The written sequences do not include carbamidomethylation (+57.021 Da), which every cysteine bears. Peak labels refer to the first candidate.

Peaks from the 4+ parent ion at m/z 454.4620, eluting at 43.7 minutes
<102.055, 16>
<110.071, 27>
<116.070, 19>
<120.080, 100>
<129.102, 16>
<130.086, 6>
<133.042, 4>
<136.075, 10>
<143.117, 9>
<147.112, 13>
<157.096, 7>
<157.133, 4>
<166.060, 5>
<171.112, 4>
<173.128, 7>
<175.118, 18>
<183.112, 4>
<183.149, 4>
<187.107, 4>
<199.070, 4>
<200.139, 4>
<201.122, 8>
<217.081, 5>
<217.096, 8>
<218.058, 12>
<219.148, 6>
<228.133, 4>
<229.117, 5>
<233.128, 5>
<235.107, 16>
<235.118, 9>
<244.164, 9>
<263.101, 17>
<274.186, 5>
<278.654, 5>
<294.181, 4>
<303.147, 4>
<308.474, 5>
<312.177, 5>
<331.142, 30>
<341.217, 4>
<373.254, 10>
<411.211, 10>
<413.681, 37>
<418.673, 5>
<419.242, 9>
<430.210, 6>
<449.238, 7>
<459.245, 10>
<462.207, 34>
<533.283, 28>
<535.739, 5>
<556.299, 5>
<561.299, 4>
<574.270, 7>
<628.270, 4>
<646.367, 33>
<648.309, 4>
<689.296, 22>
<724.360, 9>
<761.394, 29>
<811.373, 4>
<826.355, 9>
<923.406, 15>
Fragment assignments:
- y1 +R, 175.118
- y2 +H, 312.177
- y3 +F, 459.245
- y4 +D, 574.270
- y5 +D, 689.296
- y6 +H, 826.355
- y6²⁺, 413.681
- y7 +P, 923.406
- y7²⁺, 462.207
- y7³⁺, 308.474
- y8²⁺ +F, 535.739
- b2 +CG, 218.058
- b3 +L, 331.142
- b4 +V, 430.210
- b6-H2O, 628.270
- a1, 133.042
- a3, 303.147
- internal GL-CO, 143.117
- internal GL, 171.112
- internal VS, 187.107
- internal SE-H2O, 199.070
- internal EV-CO, 201.122
- internal SE, 217.081
- internal EV, 229.117
- internal DF-CO, 235.107
- internal PH, 235.118
- internal DF, 263.101
- imm(E), 102.055
- imm(H), 110.071
- imm(F), 120.080
Interpretation: CGLVSEVFPHDDFHR (99%)
Molecular formula: C80H115N23O24S
Protein match: Enoyl-CoA delta isomerase 2, mitochondrial-like (LOC116303967, A0A6P8IT68)
Residues: 316-330
Order taken from the database: C1-G2, S5-V7

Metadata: The sample originates from Actinia fragacea. Recorded for this sample: extract: SDT buffer protein extract, trypsin digest. Protease: trypsin. Run on Q Exactive HF, fragmented with HCD.